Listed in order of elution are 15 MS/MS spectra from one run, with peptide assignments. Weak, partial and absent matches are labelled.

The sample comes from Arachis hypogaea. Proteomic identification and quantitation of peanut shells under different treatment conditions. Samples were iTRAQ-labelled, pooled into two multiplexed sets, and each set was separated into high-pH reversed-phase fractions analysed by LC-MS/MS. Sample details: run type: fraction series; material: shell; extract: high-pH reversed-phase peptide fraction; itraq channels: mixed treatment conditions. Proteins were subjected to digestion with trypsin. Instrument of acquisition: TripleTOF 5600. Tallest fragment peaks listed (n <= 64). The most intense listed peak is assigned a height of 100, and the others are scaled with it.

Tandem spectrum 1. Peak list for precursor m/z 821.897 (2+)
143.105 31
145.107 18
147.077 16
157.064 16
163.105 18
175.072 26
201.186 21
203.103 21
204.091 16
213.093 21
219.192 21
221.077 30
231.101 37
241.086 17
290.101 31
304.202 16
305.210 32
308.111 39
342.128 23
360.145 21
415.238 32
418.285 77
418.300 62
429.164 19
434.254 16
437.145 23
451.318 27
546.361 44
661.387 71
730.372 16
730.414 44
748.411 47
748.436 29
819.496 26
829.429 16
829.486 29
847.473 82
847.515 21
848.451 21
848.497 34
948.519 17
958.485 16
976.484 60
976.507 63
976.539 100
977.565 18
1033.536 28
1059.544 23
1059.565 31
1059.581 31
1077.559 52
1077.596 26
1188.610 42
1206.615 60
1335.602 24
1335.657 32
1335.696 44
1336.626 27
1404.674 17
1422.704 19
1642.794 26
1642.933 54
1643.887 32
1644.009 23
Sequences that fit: no peptide assigned

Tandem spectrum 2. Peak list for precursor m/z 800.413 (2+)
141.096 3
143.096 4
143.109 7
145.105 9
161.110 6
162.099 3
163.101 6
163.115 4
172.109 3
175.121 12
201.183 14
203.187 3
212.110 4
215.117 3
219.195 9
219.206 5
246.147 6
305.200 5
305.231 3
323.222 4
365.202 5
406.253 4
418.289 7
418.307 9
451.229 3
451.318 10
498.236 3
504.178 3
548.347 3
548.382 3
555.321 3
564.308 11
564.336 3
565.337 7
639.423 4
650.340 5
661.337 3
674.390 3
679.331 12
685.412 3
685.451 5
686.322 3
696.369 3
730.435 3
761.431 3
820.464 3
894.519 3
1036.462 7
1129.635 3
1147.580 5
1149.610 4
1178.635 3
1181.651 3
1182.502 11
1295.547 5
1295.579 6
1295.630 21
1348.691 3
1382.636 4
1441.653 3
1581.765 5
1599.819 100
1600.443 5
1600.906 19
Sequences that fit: unknown

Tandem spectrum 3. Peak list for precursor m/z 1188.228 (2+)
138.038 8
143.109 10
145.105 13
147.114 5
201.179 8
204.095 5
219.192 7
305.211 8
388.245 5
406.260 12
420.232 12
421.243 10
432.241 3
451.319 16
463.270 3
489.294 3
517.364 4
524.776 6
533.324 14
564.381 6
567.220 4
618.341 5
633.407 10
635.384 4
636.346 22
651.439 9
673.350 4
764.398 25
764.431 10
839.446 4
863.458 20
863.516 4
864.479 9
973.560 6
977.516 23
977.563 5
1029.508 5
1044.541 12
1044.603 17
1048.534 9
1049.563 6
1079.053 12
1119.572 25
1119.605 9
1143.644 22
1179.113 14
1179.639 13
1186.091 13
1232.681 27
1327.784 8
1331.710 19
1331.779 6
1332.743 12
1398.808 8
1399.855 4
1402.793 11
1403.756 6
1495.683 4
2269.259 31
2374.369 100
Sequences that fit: not identified

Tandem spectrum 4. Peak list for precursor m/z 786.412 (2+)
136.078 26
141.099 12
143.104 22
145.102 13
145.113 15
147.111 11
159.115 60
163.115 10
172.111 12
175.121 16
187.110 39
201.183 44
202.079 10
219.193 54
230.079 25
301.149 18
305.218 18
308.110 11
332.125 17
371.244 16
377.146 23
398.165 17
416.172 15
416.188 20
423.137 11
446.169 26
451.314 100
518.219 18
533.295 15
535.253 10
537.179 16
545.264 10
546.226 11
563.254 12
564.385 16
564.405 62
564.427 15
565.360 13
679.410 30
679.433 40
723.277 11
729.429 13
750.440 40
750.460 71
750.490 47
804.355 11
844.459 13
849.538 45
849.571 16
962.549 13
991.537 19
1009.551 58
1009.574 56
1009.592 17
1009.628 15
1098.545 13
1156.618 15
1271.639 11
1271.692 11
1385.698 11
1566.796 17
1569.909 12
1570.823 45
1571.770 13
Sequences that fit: not identified

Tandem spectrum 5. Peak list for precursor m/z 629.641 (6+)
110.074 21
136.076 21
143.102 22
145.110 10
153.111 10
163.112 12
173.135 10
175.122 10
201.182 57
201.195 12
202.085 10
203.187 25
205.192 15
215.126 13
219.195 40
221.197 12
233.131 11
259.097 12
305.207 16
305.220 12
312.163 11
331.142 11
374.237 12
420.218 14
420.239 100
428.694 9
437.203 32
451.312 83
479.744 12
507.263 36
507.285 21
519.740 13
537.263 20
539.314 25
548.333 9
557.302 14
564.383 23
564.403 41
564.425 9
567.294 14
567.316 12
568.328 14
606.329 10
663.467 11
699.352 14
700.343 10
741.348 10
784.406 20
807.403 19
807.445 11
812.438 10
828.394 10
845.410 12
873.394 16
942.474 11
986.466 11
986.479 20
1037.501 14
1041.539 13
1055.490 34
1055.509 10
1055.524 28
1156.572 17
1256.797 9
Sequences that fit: {"(itraq8)-SDVSNVVNADEFEYK(itraq8)DPVDGSISSHQGIR": "90%"}
Assigned peaks:
m/z 175.122: y1
m/z 233.131: y6+++
m/z 784.406: y7
m/z 1041.539: y10
m/z 1156.572: y11
m/z 507.263: b2
m/z 606.329: b3
m/z 807.403: b5
m/z 110.074: immonium H
m/z 136.076: immonium Y

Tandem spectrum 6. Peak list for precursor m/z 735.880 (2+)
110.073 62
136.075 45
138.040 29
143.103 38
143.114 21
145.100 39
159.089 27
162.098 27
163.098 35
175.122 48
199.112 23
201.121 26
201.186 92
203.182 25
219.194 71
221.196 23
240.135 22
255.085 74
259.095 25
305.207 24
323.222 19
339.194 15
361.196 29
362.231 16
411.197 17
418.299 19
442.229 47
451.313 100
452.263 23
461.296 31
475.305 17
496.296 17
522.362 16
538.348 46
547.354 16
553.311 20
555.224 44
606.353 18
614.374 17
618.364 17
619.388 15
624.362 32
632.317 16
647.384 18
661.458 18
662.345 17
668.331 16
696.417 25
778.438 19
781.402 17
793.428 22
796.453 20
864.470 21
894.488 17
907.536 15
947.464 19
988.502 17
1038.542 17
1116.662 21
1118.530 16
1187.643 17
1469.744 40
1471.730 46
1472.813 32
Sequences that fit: none found

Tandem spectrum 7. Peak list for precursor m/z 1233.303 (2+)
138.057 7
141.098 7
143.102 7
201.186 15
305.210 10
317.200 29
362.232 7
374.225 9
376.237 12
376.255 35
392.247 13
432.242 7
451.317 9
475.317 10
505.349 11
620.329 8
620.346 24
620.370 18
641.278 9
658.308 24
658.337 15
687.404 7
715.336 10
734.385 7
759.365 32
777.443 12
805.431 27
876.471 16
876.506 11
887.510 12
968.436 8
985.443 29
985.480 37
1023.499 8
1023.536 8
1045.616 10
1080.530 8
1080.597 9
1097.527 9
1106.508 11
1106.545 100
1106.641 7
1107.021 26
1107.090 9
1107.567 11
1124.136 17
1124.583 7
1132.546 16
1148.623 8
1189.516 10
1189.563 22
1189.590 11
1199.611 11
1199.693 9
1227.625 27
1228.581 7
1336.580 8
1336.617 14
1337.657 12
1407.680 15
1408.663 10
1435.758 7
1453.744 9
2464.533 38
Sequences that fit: unknown

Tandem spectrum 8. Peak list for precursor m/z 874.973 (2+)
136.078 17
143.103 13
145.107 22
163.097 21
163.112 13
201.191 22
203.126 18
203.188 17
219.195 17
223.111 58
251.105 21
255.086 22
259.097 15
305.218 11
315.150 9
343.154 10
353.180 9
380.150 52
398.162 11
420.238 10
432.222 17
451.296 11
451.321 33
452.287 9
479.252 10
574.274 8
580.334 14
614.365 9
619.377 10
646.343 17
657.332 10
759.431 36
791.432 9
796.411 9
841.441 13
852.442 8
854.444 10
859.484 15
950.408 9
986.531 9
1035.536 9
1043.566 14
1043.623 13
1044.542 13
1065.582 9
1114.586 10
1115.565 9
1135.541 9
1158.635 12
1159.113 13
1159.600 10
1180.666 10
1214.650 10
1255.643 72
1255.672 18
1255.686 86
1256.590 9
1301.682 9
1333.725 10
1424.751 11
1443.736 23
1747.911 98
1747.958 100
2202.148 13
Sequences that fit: no reliable match

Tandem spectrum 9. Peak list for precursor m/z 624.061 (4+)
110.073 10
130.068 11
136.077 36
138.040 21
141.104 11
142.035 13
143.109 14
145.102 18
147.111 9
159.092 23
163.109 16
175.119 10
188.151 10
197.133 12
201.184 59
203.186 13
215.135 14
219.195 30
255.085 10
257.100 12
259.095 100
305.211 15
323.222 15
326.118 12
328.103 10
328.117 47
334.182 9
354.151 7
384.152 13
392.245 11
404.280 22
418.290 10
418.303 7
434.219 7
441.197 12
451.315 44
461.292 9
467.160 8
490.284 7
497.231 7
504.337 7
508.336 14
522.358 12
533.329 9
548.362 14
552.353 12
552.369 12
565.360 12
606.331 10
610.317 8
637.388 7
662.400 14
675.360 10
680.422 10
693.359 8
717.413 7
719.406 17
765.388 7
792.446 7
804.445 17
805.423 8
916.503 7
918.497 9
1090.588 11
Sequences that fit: {"(itraq8)-SVDSVWYVEPNEFEGK(itraq8)": "75%", "other": "25%"}
Assigned peaks:
m/z 451.315: y1
m/z 508.336: y2
m/z 637.388: y3
m/z 392.245: b1
m/z 606.331: b3
m/z 693.359: b4
m/z 792.446: b5
m/z 675.360: b4-H2O
m/z 136.077: immonium Y
m/z 159.092: immonium W
m/z 305.211: cleaved tag

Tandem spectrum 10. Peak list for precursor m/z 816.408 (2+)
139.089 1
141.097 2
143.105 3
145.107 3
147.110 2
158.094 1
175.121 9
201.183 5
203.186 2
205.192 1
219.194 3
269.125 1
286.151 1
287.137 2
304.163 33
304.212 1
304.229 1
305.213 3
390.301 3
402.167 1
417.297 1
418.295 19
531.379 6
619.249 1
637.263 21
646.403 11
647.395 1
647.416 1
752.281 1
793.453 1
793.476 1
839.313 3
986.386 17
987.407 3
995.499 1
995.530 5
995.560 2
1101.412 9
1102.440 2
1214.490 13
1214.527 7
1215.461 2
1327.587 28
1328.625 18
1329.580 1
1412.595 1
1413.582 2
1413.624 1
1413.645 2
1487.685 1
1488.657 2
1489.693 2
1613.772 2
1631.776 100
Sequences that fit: {"(itraq8)-LLDFSDSMDER": "99%"}
Assigned peaks:
m/z 175.121: y1
m/z 304.163: y2
m/z 637.263: y5
m/z 752.281: y6
m/z 839.313: y7
m/z 986.386: y8
m/z 1101.412: y9
m/z 1214.490: y10
m/z 418.295: b1
m/z 531.379: b2
m/z 646.403: b3
m/z 793.476: b4
m/z 995.530: b6
m/z 1328.625: b9
m/z 158.094: y1-NH3
m/z 286.151: y2-H2O
m/z 287.137: y2-NH3
m/z 402.167: y3-NH3
m/z 619.249: y5-H2O
m/z 390.301: a1
m/z 1631.776: precursor
m/z 305.213: cleaved tag

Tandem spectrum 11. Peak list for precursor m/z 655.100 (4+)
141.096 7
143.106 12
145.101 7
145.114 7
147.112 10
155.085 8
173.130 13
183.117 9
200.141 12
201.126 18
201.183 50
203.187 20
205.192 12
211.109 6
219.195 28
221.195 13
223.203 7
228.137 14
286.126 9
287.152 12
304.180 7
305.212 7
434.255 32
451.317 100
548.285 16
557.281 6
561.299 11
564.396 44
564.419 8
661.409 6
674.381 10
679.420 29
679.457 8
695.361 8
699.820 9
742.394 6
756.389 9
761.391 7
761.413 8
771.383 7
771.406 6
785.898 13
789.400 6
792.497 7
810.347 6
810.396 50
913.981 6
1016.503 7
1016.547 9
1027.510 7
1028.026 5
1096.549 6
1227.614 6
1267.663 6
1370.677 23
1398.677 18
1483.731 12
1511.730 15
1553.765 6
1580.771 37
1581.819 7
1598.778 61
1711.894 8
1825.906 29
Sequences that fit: no peptide assigned

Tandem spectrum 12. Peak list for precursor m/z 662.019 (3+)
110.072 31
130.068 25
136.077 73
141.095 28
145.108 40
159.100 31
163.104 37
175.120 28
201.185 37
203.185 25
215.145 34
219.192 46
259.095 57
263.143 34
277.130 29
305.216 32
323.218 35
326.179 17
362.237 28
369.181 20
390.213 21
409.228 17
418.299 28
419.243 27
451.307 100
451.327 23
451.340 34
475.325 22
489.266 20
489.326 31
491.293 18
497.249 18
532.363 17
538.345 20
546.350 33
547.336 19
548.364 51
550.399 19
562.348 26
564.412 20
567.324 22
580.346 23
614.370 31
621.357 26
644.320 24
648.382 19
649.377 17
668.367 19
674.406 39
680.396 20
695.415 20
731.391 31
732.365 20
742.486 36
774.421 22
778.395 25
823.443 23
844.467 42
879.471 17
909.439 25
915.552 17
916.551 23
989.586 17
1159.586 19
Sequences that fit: unknown

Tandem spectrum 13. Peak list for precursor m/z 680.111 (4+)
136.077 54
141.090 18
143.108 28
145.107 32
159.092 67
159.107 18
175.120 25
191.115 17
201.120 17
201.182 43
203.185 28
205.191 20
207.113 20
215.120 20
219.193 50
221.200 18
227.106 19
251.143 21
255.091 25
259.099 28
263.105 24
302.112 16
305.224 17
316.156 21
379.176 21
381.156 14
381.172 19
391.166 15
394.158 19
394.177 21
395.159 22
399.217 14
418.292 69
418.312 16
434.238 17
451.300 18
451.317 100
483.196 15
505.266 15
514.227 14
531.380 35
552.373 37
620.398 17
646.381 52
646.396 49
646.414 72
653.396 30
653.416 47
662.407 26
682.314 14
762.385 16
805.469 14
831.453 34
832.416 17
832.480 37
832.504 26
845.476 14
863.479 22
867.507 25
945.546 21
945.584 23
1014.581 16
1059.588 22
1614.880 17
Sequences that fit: unknown

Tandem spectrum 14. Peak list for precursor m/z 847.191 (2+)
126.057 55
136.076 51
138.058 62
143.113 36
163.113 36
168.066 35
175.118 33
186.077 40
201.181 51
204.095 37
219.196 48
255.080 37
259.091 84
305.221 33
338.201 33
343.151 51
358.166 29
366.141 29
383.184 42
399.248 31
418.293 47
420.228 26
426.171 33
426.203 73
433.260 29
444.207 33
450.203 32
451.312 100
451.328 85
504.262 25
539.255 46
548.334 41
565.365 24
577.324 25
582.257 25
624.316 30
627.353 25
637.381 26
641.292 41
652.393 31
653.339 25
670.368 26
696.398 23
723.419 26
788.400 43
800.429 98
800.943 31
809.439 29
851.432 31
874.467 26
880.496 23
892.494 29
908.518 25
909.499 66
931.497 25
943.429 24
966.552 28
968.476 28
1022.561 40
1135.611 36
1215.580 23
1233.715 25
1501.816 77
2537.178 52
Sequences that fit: none found

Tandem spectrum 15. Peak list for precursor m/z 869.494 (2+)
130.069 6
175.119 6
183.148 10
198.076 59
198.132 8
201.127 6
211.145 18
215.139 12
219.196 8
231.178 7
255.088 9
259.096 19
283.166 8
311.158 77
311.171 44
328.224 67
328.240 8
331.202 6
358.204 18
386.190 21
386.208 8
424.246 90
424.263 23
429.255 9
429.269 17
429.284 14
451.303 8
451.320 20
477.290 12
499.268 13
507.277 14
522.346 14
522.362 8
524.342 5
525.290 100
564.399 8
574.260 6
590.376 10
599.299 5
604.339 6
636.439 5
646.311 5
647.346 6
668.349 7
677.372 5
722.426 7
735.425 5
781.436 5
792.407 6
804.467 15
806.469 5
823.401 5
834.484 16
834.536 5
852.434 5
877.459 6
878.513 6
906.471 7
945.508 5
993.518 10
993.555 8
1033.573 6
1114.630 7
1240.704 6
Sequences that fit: no peptide assigned